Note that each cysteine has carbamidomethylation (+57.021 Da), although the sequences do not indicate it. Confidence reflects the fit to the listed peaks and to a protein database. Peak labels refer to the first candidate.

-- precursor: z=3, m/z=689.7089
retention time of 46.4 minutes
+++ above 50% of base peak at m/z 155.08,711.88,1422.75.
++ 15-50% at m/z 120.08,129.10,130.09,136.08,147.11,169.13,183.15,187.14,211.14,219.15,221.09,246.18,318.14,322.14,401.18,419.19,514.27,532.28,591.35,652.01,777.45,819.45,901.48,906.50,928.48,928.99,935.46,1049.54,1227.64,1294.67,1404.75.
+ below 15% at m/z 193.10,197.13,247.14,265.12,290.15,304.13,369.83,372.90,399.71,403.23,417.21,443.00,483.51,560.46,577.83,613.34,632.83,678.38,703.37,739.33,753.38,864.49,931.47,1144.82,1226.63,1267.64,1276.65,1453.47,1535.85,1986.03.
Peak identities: 147.11 is y1 +K, 246.18 is y2 +V, 591.35 is y5 +PFT, 678.38 is y6 +S, 777.45 is y7 +V, 928.48 is y8 +E[Cation:Na], 1226.63 is y11 +ANI, 1422.75 is y13 +PV, 711.88 is y13²⁺, 1535.85 is y14 +I, 928.99 is y17²⁺ +GYT, 652.01 is y18³⁺ +P, 211.14 is b2 +IP, 532.28 is b5 +GYT, 129.10 is y1-H2O, 130.09 is y1-NH3, 1404.75 is y13-H2O, 703.37 is y13-NH3²⁺, 514.27 is b5-H2O, 183.15 is a2, 155.08 is PG internal, 169.13 is PV-CO internal, 193.10 is GY-CO internal, 197.13 is PV internal, 221.09 is GY internal, 265.12 is YT internal, 304.13 is GYT-H2O internal, 318.14 is PGY internal, 322.14 is GYT internal, 419.19 is PGYT internal, 120.08 is Imm-F, 136.08 is Imm-Y, 1227.64 is y11 13C
Best match: IPGYTIPVANIEVSPFTVK + a sodium ion in place of a proton (+21.982 Da) (site open)
Estimated confidence: strong, 90%
Neutral mass: 2066.105 Da

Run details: Enzyme used for proteolysis: trypsin. Source instrument: Q Exactive.